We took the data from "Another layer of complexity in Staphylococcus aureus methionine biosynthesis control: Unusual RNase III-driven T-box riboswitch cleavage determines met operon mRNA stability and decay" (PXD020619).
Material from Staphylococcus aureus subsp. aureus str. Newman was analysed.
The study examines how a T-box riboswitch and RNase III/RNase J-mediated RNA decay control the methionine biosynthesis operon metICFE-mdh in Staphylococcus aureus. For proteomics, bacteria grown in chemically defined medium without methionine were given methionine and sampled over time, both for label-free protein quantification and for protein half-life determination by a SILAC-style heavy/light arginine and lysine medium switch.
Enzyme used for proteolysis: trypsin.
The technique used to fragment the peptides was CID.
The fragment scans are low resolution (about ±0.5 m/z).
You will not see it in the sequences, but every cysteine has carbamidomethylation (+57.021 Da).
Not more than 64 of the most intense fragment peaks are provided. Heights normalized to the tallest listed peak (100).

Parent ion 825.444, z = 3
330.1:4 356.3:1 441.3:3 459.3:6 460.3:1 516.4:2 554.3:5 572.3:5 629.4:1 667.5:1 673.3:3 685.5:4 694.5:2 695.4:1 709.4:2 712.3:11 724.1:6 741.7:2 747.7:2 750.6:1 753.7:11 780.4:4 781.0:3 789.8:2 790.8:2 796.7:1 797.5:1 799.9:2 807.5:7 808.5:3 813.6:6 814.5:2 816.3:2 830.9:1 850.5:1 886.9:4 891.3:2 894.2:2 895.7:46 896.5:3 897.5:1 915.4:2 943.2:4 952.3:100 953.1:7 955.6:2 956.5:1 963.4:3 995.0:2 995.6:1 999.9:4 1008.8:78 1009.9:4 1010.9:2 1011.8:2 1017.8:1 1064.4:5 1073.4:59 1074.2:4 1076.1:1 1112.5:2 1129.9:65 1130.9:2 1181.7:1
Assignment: SELEIIETLTEVVNQIIHEEK[Label:13C(6)15N(2)] (probable)
Modifications: a heavy SILAC label on K21 | Theoretical neutral mass: 2473.3043 Da | Backbone bonds with an ion: 6 of 20 | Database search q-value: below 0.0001 | Taxon: Staphylococcus aureus | Order not fixed by the main ion series: S1-E2, E7-L9, T10-K21
Fragment assignments: {"724.1": "y12++", "895.7": "y15++", "952.3": "y16++", "1008.8": "y17++", "1073.4": "y18++", "1129.9": "y19++", "753.7": "y19+++", "330.1": "b3+", "459.3": "b4+", "572.3": "b5+", "685.5": "b6+", "441.3": "b4-H2O+", "460.3": "b4+ 13C"}